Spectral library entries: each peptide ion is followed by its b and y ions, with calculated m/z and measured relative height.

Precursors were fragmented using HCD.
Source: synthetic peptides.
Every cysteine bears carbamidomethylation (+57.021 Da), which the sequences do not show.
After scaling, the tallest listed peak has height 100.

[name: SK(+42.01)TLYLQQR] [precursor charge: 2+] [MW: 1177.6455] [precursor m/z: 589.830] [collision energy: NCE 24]
mass  int %  ion
175.1190  4  y1
258.1448  62  b2
303.1775  9  y2
359.1925  34  b3
431.2361  18  y3
472.2766  7  b4
544.3202  30  y4
546.3140  6  y8++
635.3399  5  b5
707.3835  47  y5
748.4240  2  b6
820.4676  35  y6
876.4825  1  b7
921.5153  100  y7
$$$$

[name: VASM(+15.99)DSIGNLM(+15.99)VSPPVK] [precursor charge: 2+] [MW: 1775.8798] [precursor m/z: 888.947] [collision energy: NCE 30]
mass  int %  ion
147.1128  5  y1
171.1128  6  b2
246.1812  1  y2
258.1448  6  b3
343.2340  12  y3
405.1802  2  b4
440.2867  100  y4
520.2072  6  b5
527.3188  31  y5
607.2392  4  b6
626.3872  7  y6
720.3232  1  b7
773.4226  12  y7
886.5067  5  y8
1000.5496  5  y9
1057.5710  40  y10
1151.5071  1  b11
1170.6552  10  y11
1257.6871  7  y12
1372.7141  8  y13
$$$$

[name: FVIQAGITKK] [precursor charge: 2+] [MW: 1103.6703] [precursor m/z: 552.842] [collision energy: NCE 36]
mass  int %  ion
147.1128  9  y1
247.1441  84  b2
275.2078  15  y2
360.2282  6  b3
373.2320  4  y7++
376.2554  32  y3
429.7740  14  y8++
479.3082  4  y9++
488.2867  3  b4
489.3395  4  y4
546.3610  29  y5
617.3981  74  y6
729.4294  12  b7
745.4567  48  y7
858.5407  100  y8
957.6091  9  y9
$$$$

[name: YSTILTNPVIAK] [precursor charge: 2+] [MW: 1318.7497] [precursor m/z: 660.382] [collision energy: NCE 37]
mass  int %  ion
147.1128  19  y1
218.1499  36  y2
251.1026  26  b2
331.2340  48  y3
352.1503  13  b3
430.3024  4  y4
465.2344  3  b4
527.3552  100  y5
578.3184  4  b5
641.3981  30  y6
742.4457  63  y7
855.5298  75  y8
968.6139  17  y9
1069.6616  8  y10
1156.6936  6  y11
$$$$

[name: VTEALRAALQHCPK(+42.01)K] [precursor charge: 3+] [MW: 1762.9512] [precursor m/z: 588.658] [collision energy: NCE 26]
mass  int %  ion
201.1234  23  b2
317.2183  2  y2
356.1840  15  y5++
406.7349  4  b8++
414.2711  23  y3
420.2133  1  y6++
463.2769  2  b9++
476.7553  1  y7++
512.2739  2  y8++
527.3062  2  b10++
574.3018  25  y4
595.8356  8  b11++
625.8430  5  y10++
675.8510  11  b12++
682.3850  10  y11++
711.3607  22  y5
717.9036  28  y12++
782.4249  100  y13++
809.4301  16  b14++
812.4625  7  b8
832.9487  81  y14++
839.4193  3  y6
925.5466  10  b9
952.5033  2  y7
1053.6051  15  b10
$$$$